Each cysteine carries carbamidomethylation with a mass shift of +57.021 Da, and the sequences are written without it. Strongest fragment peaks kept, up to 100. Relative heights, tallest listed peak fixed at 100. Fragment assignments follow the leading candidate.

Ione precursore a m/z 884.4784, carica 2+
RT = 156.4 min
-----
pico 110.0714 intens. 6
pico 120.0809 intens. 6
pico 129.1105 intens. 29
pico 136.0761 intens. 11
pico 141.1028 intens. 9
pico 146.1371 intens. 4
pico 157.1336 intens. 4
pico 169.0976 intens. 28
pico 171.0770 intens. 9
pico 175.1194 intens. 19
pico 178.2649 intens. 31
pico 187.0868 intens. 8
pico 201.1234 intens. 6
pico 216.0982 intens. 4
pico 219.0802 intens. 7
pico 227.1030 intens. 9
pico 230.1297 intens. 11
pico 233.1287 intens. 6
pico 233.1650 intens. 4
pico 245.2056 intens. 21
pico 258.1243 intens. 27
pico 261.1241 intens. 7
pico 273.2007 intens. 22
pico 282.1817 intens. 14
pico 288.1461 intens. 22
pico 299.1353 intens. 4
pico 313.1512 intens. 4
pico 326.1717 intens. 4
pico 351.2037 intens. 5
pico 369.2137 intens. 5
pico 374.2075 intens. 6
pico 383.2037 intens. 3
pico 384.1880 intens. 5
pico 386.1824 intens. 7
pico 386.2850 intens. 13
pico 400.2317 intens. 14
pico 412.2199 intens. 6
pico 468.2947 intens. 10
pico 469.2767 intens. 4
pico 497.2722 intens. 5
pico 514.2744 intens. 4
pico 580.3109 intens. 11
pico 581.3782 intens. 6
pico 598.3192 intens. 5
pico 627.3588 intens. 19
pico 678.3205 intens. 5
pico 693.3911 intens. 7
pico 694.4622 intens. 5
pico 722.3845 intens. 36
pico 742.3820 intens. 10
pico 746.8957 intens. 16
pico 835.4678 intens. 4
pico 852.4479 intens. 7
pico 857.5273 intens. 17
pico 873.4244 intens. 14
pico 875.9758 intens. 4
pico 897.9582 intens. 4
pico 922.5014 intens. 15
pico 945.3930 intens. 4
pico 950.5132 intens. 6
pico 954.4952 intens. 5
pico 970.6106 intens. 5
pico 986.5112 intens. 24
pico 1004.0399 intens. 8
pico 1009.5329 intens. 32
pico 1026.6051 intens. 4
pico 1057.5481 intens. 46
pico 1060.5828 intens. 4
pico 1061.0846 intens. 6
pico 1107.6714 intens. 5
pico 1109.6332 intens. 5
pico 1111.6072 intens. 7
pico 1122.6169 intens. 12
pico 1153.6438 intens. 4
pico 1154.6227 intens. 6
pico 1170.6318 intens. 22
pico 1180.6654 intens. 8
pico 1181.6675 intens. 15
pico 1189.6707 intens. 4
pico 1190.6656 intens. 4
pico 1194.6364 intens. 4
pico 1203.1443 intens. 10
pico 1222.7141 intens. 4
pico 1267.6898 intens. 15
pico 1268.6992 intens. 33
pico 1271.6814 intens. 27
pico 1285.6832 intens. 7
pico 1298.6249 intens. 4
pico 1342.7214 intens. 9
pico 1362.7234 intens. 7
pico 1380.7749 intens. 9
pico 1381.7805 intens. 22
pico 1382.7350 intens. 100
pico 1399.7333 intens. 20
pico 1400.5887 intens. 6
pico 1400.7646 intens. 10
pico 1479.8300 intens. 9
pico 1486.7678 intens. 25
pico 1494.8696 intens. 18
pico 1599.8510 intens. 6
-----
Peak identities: 175.12 [y1 +R] | 400.23 [y3 +PQ] | 514.27 [y4 +N] | 627.36 [y5 +L] | 742.38 [y6 +D] | 873.42 [y7 +M] | 986.51 [y8 +L] | 1057.55 [y9 +A] | 1170.63 [y10 +I] | 1271.68 [y11 +T] | 1342.72 [y12 +A] | 1399.73 [y13 +G] | 1486.77 [y14 +S] | 1599.85 [y15 +L] | 169.10 [b2 +PA] | 282.18 [b3 +L] | 369.21 [b4 +S] | 497.27 [b6 +GA] | 598.32 [b7 +T] | 383.20 [y3-NH3] | 351.20 [b4-H2O] | 580.31 [b7-H2O] | 693.39 [b8-H2O] | 141.10 [a2] | 469.28 [a6] | 216.10 [internal SGA]
Rank 1: PALSGATIALMDLNPQR
Probability correct: 99%
Close rivals: none
Mods: none
Calculated monoisotopic mass: 1766.9349 Da
Intensity explained: 30%
Cleavages seen: 14 of 16
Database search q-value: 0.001
Species: Rhizobium etli
Order not shown by the fragments: P1-A2, P15-Q16

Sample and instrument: In terms of species, the sample is from Rhizobium etli CFN 42. The sample: strain: CFN42; material: free-living cells; setting: free-living culture; time: 6 h growth; medium: minimal medium with ammonium chloride and succinate. Proteolysis: trypsin. MS instrument: LTQ | fragmentation: HCD.